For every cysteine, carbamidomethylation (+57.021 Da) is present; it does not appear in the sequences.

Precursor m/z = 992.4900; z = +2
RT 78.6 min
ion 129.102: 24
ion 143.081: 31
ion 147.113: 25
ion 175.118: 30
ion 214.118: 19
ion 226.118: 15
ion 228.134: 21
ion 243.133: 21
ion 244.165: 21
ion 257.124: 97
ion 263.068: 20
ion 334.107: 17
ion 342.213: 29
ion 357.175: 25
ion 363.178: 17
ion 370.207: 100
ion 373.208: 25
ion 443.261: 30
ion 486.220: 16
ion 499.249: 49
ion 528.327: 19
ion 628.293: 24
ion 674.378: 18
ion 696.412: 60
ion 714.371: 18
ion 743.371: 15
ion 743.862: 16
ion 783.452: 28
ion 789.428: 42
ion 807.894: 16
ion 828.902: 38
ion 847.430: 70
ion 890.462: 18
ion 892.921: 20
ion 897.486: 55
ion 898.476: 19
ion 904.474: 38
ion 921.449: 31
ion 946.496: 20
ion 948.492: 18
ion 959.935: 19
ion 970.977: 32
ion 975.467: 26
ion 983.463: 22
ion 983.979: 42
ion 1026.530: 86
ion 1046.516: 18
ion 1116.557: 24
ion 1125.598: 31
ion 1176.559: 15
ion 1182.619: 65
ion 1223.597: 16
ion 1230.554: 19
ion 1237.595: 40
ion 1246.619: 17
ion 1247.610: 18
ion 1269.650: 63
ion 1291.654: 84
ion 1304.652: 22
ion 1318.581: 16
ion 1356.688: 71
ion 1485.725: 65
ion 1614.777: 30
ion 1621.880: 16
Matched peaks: y1 +K = 147.113, y2 +P = 244.165, y5 +GAR = 528.327, y7 +PA = 696.412, y8 +S = 783.452, y9 +N = 897.486, y10 +E = 1026.530, y11 +V = 1125.598, y12 +G = 1182.619, y13 +S = 1269.650, y14 +S = 1356.688, y15 +E = 1485.725, y15^2 = 743.371, y16 +E = 1614.777, y16^2 = 807.894, y18^2 +NL = 921.449, b1 +(+43.01)-V = 143.081, b2 +N = 257.124, b3 +L = 370.207, b4 +E = 499.249, b5 +E = 628.293, y1-H2O = 129.102, a3 = 342.213, precursor-NH3^2 = 983.979, PAG internal = 226.118, NL internal = 228.134, LE internal = 243.133, NLE internal = 357.175, NLEE internal = 486.220
Top candidate: (+43.01)-VNLEESSGVENSPAGARPK
Reliability: 99%
Elemental formula: C81H134N26O32 | Monoisotopic mass: 1982.9657 Da | Explained intensity: 57% | Species: Homo sapiens | Order not fixed by the main ion series: P13-A14, G15-R17

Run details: Taxonomy: Homo sapiens. Experimental condition: run type: fraction series; strain: HEK293; material: cells; dose: 250 µg peptide; fraction: 02. The peptides result from digestion with trypsin. Peptide fragmentation: HCD.